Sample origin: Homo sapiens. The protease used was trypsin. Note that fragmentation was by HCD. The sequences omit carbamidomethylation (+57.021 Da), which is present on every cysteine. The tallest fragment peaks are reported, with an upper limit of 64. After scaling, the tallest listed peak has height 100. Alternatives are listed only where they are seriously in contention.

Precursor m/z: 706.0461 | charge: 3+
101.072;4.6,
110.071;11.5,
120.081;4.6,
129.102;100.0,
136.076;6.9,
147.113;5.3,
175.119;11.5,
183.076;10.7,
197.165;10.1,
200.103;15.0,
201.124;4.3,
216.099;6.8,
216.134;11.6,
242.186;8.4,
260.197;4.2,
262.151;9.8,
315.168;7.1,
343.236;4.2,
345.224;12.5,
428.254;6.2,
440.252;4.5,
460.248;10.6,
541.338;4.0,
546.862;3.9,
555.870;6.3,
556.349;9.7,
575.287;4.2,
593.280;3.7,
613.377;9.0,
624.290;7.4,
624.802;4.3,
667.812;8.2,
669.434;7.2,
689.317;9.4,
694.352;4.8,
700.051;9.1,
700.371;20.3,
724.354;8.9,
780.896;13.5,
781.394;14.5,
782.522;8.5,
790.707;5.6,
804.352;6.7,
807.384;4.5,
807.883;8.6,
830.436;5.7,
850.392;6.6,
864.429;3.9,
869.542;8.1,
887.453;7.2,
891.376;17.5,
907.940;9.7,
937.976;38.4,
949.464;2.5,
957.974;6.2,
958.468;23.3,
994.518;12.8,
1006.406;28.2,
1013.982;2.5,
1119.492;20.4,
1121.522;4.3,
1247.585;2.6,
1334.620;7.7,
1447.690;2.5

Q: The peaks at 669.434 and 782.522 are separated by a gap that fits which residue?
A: The spacing of 113.088 matches leucine or isoleucine (L/I), whose residue mass is 113.084.

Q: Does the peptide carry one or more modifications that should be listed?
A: No, none.

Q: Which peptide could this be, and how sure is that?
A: KITNVLLSKLDSDNDDAVR - 99%

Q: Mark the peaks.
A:
ion	m/z
y1	175.119
int LS	201.124
int TN	216.099
int SK	216.134
b2	242.186
int TNV	315.168
b3	343.236
y3	345.224
b4-NH3	440.252
y4	460.248
b10-H2O^2	546.862
b10^2	555.870
b5	556.349
y5	575.287
b11^2	613.377
y11^2	624.290
y12^2	667.812
b6	669.434
y6	689.317
precursor-H2O^3	700.051
precursor-NH3^3	700.371
y13^2	724.354
y14^2	780.896
y14^2 isotope	781.394
b7	782.522
y7	804.352
y15^2	830.436
b8	869.542
y16^2	887.453
y8	891.376
y17^2	937.976
y18^2	994.518
y9	1006.406
y10	1119.492
y11	1247.585
y12	1334.620
y13	1447.690

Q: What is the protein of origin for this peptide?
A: DNA-binding protein RFX7 (RFX7, Q2KHR2), residues 1248 to 1266.

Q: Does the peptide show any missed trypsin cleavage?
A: Total missed: 2 (after K1 and K9).